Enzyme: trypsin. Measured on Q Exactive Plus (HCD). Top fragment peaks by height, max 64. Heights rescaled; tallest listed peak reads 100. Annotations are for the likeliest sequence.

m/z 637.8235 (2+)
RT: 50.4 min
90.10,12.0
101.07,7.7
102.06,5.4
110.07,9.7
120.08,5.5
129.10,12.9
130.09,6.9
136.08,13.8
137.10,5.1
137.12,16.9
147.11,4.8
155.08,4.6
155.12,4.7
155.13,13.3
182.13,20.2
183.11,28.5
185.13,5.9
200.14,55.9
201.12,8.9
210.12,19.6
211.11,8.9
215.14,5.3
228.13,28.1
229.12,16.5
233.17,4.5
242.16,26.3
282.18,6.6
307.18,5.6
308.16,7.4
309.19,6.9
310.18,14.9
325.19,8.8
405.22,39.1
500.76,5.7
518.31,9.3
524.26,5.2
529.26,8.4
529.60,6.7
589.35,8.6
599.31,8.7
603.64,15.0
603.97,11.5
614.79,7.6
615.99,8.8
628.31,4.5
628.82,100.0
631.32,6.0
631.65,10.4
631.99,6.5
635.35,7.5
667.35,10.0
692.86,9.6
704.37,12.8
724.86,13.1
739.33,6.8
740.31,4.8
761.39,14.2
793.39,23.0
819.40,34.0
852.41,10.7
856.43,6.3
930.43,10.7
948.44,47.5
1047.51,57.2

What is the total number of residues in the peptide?
11 residues.

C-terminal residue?
Residue: lysine (K).

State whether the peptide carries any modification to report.
Yes (a heavy SILAC label on K11).

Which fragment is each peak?
155.13: y1 +K(+8)
242.16: y2 +S
405.22: y3 +Y
518.31: y4 +I
589.35: y5 +A
704.37: y6 +D
819.40: y7 +D
948.44: y8 +E
1047.51: y9 +V
524.26: y9++
228.13: b2 +QV
137.12: y1-H2O
930.43: y8-H2O
210.12: b2-H2O
211.11: b2-NH3
309.19: b3-H2O
310.18: b3-NH3
739.33: b7-H2O
740.31: b7-NH3
852.41: b8-H2O
101.07: a1
200.14: a2
628.82: prec-H2O++
185.13: int AI
201.12: int VE-CO
229.12: int VE
102.06: Imm-E
136.08: Imm-Y

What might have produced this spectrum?
QVVEDDAIYSK(+8) [secure]

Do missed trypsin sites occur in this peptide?
Missed sites: 0.